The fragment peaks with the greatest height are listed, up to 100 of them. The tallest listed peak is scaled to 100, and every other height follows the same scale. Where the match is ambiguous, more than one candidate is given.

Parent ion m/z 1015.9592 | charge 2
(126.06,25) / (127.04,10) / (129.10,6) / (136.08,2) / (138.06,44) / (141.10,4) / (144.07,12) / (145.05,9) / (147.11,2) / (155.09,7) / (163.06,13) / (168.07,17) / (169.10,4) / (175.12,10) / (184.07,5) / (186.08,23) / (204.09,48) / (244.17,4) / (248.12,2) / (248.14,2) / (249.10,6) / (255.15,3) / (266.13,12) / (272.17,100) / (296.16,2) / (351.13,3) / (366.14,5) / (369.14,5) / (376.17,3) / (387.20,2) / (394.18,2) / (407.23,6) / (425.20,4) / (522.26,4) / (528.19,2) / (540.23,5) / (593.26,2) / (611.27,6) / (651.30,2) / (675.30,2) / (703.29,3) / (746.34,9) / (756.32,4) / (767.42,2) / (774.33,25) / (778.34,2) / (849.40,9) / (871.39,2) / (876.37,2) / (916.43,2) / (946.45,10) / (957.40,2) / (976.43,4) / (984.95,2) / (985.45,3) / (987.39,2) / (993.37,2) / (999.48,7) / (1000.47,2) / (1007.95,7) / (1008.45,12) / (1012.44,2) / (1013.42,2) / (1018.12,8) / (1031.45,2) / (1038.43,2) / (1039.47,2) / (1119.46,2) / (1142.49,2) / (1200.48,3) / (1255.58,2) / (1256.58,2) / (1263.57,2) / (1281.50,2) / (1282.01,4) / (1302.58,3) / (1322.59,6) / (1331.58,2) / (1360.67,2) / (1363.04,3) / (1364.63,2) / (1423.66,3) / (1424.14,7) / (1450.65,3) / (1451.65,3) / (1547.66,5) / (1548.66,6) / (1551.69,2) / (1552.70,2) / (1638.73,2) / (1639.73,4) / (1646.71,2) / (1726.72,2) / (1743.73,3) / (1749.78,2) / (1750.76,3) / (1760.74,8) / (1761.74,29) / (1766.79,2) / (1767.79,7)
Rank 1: HQQSTSTQDQLTSSDDPR
Probability: 0.90
Lower-ranked matches: none close
PTMs: none
Elemental formula: C79H127N27O36
Monoisotopic mass: 2029.8937 Da
Share of listed intensity explained: 21%
Bond coverage: 6 of 17
Neutral mass: 2029.904 Da
Fragment matches: y1 (175.12), b2-18 (248.12), b2-17 (249.10), y2-17 (255.15), b2 (266.13), y2 (272.17), b3-18 (376.17), y3 (387.20), b3 (394.18), y9-18 (1000.47), b9 (1013.42)

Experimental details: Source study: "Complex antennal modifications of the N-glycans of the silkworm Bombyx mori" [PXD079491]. The sample originates from Bombyx mori. Conditions of this sample: extract: HILIC glycopeptide enrichment, trypsin in-solution digest. The digest was prepared with trypsin. Acquisition details: instrument Q Exactive HF, fragmentation HCD.